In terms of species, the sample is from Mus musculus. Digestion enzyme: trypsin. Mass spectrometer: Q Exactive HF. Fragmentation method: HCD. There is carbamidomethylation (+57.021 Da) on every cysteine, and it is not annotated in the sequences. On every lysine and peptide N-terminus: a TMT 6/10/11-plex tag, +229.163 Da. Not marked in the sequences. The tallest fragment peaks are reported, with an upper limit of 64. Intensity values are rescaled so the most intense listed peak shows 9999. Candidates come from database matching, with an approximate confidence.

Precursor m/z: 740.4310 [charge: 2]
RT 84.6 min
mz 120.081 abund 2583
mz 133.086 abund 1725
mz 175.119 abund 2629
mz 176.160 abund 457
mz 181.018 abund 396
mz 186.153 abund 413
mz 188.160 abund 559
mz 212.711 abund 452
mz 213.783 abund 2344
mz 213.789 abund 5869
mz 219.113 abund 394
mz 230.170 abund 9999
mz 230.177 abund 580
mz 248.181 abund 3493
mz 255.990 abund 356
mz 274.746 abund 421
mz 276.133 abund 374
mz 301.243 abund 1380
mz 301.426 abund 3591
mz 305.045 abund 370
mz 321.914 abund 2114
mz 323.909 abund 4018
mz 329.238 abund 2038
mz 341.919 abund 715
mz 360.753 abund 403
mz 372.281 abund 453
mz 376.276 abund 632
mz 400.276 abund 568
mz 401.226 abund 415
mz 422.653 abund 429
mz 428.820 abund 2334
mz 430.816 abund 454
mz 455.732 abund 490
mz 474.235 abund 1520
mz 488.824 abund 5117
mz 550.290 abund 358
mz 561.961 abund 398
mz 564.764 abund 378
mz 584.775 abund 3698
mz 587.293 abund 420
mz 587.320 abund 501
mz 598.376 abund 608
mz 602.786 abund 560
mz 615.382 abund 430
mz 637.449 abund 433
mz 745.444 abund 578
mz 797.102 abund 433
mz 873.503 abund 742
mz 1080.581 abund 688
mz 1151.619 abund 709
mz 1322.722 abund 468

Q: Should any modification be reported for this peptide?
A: Negative.

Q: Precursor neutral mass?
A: 1478.847 Da. Working: subtract the proton mass 1.00728 from the m/z, then multiply by 2.

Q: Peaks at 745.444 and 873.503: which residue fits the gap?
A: A difference of 128.059 is observed; it matches glutamine (Q), residue mass 128.059.

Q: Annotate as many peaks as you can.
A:
| m/z | ion |
|---|---|
| 120.081 | Imm-F |
| 175.119 | y1 |
| 230.170 | intact tag |
| 301.243 | a1 |
| 329.238 | b1 |
| 372.281 | a2 |
| 400.276 | b2 |
| 598.376 | b4 |
| 745.444 | b5 |
| 873.503 | b6 |
| 1080.581 | y9 |
| 1151.619 | y10 |

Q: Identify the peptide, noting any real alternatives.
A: VAPTFQLFATR
Assignment confidence: firm, 99%

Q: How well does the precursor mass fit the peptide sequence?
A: Referenced to the computed m/z of 740.4297, the error is +1.8 ppm.

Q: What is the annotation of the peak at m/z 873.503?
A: Ion b6 is the peak at m/z 873.503: the first 6 residues (VAPTFQ), charge 1+.